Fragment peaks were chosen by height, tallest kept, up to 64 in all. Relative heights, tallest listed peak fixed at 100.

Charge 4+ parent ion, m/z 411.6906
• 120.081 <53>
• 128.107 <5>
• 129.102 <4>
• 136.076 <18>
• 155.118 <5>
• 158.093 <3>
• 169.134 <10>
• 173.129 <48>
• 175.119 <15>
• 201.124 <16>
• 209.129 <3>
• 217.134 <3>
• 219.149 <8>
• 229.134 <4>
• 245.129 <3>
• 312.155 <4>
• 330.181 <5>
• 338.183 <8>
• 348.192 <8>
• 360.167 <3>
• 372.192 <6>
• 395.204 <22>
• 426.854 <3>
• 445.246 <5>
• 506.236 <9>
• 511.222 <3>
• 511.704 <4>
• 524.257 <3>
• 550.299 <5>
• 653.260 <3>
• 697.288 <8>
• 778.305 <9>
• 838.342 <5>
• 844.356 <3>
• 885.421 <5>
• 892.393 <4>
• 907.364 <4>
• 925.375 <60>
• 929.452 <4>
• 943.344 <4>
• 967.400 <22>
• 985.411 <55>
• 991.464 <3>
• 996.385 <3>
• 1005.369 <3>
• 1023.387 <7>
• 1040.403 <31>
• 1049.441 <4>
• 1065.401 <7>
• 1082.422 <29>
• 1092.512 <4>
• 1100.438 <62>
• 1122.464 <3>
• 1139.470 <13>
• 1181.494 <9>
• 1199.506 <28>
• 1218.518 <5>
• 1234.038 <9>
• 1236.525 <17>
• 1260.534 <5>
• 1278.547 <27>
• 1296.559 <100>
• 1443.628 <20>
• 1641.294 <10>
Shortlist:
* TVFPVDFIYEGYR with a calcium ion in place of two protons (+37.947 Da); the site is not settled (probable, 90%)
Source protein: Biotin carboxylase (SMACR_09567, A0A8S8ZG96)
Position in protein: 609-621
What each peak is: y1 = 175.119; y2 = 338.183; y3 = 395.204; y8 = 1100.438; y9 = 1199.506; y10 = 1296.559; y11 = 1443.628; b2 = 201.124; b3 = 348.192; b4 = 445.246; b6 = 697.288; b7 = 844.356; y1-NH3 = 158.093; y4-H2O = 506.236; y7-H2O = 929.452; y8-H2O = 1082.422; y9-H2O = 1181.494; y10-H2O = 1278.547; b3-H2O = 330.181; a2 = 173.129; int(FP-CO) = 217.134; int(FP) = 245.129; F immonium = 120.081; Y immonium = 136.076

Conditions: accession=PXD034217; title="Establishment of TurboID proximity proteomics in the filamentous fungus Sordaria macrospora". The biological material was derived from Sordaria macrospora. Conditions of this sample: material: mycelium; medium: Sordaria Westergaard's medium with 50 nM biotin and 40 mg/L arginine; time: 4 days growth; treatment: biotin boost 10 µM, 30 min; extract: biotin affinity purification (Strep-Tactin). Peptides were generated by digestion with trypsin. Instrument of acquisition: Q Exactive HF. Processing: isotope clusters collapsed and converted to charge 1; other peaks left as measured.